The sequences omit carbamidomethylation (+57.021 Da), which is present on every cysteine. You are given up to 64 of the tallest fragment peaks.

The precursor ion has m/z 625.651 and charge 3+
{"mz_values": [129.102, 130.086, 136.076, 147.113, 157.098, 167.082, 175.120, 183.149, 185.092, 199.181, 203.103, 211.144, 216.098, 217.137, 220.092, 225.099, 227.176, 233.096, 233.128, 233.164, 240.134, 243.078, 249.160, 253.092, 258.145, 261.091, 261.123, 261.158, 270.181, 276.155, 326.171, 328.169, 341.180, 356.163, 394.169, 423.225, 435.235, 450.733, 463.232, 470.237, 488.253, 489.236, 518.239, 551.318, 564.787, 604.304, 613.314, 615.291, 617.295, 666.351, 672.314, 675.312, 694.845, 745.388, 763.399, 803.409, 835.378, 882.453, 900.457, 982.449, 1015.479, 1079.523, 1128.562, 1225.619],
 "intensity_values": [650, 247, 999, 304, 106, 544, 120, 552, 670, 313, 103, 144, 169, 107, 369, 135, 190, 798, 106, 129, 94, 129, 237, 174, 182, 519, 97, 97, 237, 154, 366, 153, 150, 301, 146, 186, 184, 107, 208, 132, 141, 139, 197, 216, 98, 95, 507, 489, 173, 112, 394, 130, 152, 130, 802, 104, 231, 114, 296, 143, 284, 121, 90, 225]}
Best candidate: EMILYPIDHPDKFEK (prob. 99%)
PTMs: none | Calculated monoisotopic mass: 1873.9284 Da | Explained intensity: 67% | Source protein: Cell division cycle protein 48 homologue, putative (PF3D7_0619400, C6KT34) | Organism: Plasmodium falciparum | Precursor neutral mass: 1873.931 Da
Peak identities: 136.076: imm. Y; 763.399: y6; 233.096: a2; 129.102: y1-H2O; 183.149: int. PI-CO; 261.091: b2; 613.314: y10^2; 326.171: int. PID; 199.181: int. IL-CO; 147.113: y1; 356.163: b3-H2O; 900.457: y7; 1015.479: y8; 130.086: y1-NH3; 1225.619: y10; 551.318: y4; 463.232: int. PIDH; 227.176: int. IL; 423.225: y3; 258.145: y2-H2O; 253.092: int. DH; 617.295: int. PDKFE; 276.155: y2; 694.845: y11^2; 341.180: int. PDK; 211.144: int. PI; 488.253: int. PDKF; 489.236: int. YPID; 225.099: int. DH-CO; 745.388: y6-H2O; 675.312: int. PIDHPD; 243.078: b2-H2O; 882.453: y7-H2O; 666.351: y5; 450.733: y7^2; 233.128: int. YP-CO; 564.787: y9^2; 261.123: int. YP; 604.304: y10-H2O^2; 1128.562: y9

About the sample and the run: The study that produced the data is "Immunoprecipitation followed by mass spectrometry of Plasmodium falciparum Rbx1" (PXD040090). Material from Plasmodium falciparum 3D7 was analysed. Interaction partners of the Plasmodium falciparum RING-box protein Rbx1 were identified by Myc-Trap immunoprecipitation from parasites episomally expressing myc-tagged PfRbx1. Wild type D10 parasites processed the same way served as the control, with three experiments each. Proteolysis was carried out with trypsin. How were the spectra acquired? On Q Exactive HF, using HCD.